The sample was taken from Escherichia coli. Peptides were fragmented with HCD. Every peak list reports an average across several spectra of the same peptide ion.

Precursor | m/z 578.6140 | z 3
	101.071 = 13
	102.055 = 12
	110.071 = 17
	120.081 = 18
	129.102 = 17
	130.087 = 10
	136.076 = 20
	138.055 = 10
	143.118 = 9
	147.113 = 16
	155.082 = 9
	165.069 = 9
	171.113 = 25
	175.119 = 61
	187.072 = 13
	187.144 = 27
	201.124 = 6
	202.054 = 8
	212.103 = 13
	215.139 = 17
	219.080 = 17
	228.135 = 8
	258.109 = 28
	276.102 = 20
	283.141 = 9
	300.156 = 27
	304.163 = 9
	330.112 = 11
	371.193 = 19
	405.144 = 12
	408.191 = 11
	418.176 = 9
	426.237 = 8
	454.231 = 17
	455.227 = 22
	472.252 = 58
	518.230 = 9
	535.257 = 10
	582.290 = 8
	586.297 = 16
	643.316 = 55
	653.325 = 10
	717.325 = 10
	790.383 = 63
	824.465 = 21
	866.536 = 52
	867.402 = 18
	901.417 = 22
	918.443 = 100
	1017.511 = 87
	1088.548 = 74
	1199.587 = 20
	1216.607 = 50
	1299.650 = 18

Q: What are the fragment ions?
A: [(101.07, "Imm-Q"), (102.06, "Imm-E"), (120.08, "Imm-F"), (143.12, "a2"), (171.11, "b2"), (175.12, "y1"), (187.07, "int GE"), (212.10, "int NP"), (219.08, "int AM[Oxidation]"), (228.14, "int VQ"), (258.11, "int GEA"), (276.10, "int M[Oxidation]Q"), (283.14, "int NPA"), (300.16, "b3"), (304.16, "y2"), (371.19, "b4"), (405.14, "int GEAM[Oxidation]"), (418.18, "int AM[Oxidation]QA"), (454.23, "b5-CH4SO"), (455.23, "y4-NH3"), (472.25, "y4"), (518.23, "b5"), (582.29, "b6-CH4SO"), (586.30, "y5"), (643.32, "y6"), (653.33, "b7-CH4SO"), (717.33, "b7"), (790.38, "y7"), (901.42, "y8-NH3"), (918.44, "y8"), (1017.51, "y9"), (1088.55, "y10"), (1199.59, "y11-NH3"), (1216.61, "y11"), (1299.65, "y12-CH4SO")]

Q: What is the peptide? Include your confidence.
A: LGEAM[Oxidation]QAVQFGNPAER, almost certain

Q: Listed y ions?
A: y1, y2, y4, y5, y6, y7, y8, y9, y10 and y11.

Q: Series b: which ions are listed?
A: b2, b3, b4, b5 and b7.

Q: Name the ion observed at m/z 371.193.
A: Peak m/z 371.193 -> b4: the first 4 residues (LGEA), charge 1+.

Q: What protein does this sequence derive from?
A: Lactaldehyde dehydrogenase (aldA, P25553), residues 305 to 320.